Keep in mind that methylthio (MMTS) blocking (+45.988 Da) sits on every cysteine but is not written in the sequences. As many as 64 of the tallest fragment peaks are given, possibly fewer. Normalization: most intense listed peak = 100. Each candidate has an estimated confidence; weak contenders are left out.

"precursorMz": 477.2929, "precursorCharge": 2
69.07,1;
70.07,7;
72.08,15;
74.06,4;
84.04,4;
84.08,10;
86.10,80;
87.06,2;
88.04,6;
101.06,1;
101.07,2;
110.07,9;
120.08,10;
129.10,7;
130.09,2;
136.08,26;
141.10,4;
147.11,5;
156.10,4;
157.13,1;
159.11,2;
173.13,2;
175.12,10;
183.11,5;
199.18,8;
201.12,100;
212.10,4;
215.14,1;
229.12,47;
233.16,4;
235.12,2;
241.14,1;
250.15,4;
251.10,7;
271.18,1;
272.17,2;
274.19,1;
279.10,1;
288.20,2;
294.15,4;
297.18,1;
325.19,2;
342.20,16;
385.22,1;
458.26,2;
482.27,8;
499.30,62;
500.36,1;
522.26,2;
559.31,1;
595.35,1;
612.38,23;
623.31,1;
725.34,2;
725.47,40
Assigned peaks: 175.12 y1+ | 288.20 y2+ | 499.30 y4+ | 250.15 y4++ | 612.38 y5+ | 725.47 y6+ | 229.12 b2+ | 342.20 b3+ | 271.18 y2-NH3+ | 385.22 y3-NH3+ | 482.27 y4-NH3+ | 595.35 y5-NH3+ | 88.04 a1+ | 201.12 a2+ | 212.10 int. PN | 325.19 int. LPN | 70.07 Imm-P | 86.10 Imm-L/I | 87.06 Imm-N
ID: DILLPNIR
Est. probability: 0.99
Theoretical neutral mass: 952.5706 Da | Backbone bonds with an ion: 5 of 7 | From protein: U3 small nucleolar RNA-associated protein 20 (UTP20, P35194) | Organism: Saccharomyces cerevisiae | Observed mass: 952.571 Da | Residues the ladder does not order: D1-I2, P5-N6

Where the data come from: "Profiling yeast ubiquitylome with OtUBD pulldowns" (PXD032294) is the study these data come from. The biological material was derived from Saccharomyces cerevisiae. Yeast grown in YPD to mid-log phase and lysed by cryogrinding with NEM. Lysate was native or urea-denatured, then pulled down with OtUBD or control resin and eluted with glycine pH 2.5. Proteins were MMTS-alkylated, trypsin-digested and analysed by LC-MS/MS on a Q Exactive. Experimental condition: material: whole cell lysate, affinity pulldown eluate; medium: YPD; time: mid-exponential phase. Protease for the digest: trypsin. Measurements were performed with Q Exactive as the instrument.